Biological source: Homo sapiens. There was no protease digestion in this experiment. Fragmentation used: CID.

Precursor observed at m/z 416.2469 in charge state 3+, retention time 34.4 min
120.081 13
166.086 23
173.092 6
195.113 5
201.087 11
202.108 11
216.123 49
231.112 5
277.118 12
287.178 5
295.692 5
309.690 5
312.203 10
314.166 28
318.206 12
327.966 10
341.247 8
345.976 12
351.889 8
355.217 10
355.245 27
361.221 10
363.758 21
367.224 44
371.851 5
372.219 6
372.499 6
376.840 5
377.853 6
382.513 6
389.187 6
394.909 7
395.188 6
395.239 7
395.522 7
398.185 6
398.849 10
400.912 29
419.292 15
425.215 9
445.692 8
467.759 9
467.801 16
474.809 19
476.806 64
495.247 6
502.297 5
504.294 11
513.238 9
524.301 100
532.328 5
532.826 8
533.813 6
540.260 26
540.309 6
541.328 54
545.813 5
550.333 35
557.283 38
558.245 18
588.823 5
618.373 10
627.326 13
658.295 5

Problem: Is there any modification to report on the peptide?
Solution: Modifications to report: none.

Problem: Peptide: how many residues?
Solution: 10 residues.

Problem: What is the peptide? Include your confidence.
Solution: {"RRIIGLKDEF": "firm, 99%"}

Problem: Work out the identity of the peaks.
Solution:
| m/z | ion |
|---|---|
| 120.081 | imm(F) |
| 166.086 | y1 |
| 277.118 | y2-H2O |
| 355.245 | b6 2+ |
| 419.292 | b7 2+ |
| 467.801 | b8-H2O 2+ |
| 476.806 | b8 2+ |
| 541.328 | b9 2+ |
| 545.813 | y9 2+ |

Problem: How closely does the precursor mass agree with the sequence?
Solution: Calc. m/z 416.2471, error -0.4 ppm.